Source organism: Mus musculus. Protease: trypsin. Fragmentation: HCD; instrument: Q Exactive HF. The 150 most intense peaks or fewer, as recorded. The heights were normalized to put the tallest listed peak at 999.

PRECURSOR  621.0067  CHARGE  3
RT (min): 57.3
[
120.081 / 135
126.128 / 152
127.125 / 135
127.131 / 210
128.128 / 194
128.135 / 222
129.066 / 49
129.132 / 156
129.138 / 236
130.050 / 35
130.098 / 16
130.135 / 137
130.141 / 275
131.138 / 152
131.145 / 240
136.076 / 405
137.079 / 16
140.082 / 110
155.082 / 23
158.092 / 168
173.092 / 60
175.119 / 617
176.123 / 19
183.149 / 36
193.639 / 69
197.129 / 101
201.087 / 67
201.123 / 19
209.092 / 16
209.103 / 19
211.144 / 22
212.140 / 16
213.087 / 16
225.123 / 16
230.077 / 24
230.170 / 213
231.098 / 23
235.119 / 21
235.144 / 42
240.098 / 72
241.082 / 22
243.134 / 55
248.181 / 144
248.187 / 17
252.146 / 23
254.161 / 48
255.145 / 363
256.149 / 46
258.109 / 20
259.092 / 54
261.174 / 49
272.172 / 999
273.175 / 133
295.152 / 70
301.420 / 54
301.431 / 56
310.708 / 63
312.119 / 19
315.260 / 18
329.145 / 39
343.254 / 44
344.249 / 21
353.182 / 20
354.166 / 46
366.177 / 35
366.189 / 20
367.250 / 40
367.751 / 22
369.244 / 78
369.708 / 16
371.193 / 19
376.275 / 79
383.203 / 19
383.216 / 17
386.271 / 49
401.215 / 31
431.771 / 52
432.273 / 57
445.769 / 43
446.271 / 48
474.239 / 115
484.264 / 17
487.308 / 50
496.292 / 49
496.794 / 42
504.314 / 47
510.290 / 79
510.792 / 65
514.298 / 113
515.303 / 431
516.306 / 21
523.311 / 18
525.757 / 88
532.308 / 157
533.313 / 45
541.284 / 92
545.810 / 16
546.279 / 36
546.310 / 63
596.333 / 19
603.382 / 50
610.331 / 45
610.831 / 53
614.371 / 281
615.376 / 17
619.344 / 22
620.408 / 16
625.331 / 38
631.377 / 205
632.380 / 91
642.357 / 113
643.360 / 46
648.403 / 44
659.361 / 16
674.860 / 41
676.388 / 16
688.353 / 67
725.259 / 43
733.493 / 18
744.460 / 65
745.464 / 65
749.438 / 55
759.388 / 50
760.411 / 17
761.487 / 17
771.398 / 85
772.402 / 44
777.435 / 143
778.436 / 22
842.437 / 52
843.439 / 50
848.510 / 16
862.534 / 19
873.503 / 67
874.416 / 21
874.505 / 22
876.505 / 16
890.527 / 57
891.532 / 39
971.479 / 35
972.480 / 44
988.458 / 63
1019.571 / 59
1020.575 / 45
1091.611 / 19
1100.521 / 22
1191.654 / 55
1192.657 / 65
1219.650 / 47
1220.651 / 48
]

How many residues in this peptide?
A total of 13 residues.

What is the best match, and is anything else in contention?
[TMT6plex]-RYVLEEAEQLEPR
P(correct): 99%

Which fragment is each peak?
175.12: y1
272.17: y2
401.22: y3
514.30: y4
642.36: y5
771.40: y6
842.44: y7
971.48: y8
1100.52: y9
386.27: b1
193.64: b1++
648.40: b3
761.49: b4
890.53: b5
445.77: b5++
1019.57: b6
510.29: b6++
545.81: b7++
1219.65: b8
610.33: b8++
158.09: y1-NH3
254.16: y2-H2O
255.15: y2-NH3
383.20: y3-H2O
496.29: y4-H2O
625.33: y5-NH3
532.31: b2-NH3
631.38: b3-NH3
744.46: b4-NH3
873.50: b5-NH3
733.49: a4
862.53: a5
1191.65: a8
173.09: internal EA-CO
201.09: internal EA
225.12: internal LE-H2O
231.10: internal EE-CO
240.10: internal EQ-H2O
241.08: internal EE-H2O
243.13: internal LE
258.11: internal EQ
259.09: internal EE
329.15: internal AEQ
353.18: internal EQL-H2O
371.19: internal EQL
136.08: imm Y
230.17: whole tag
126.13: tag reporter
127.13: tag reporter
127.13: tag reporter
128.13: tag reporter
128.14: tag reporter
129.13: tag reporter
129.14: tag reporter
130.14: tag reporter
130.14: tag reporter
131.14: tag reporter
131.15: tag reporter
137.08: imm Y isotope
176.12: y1 isotope
256.15: y2-NH3 isotope
273.18: y2 isotope
446.27: b5++ isotope
510.79: b6++ isotope
533.31: b2-NH3 isotope
610.83: b8++ isotope
632.38: b3-NH3 isotope
643.36: y5 isotope
772.40: y6 isotope
843.44: y7 isotope
874.51: b5-NH3 isotope
891.53: b5 isotope
1020.58: b6 isotope
1192.66: a8 isotope
1220.65: b8 isotope
Likely also present: [TMT6plex]-LGDVYVNDAFGTAHR (3+, m/z 621.99): y3 383.22, y4 484.26, b3 515.30, y5 541.28, b4 614.37, y6 688.35, y7 759.39, b5 777.44, y8 874.42, b6 876.51, y9 988.46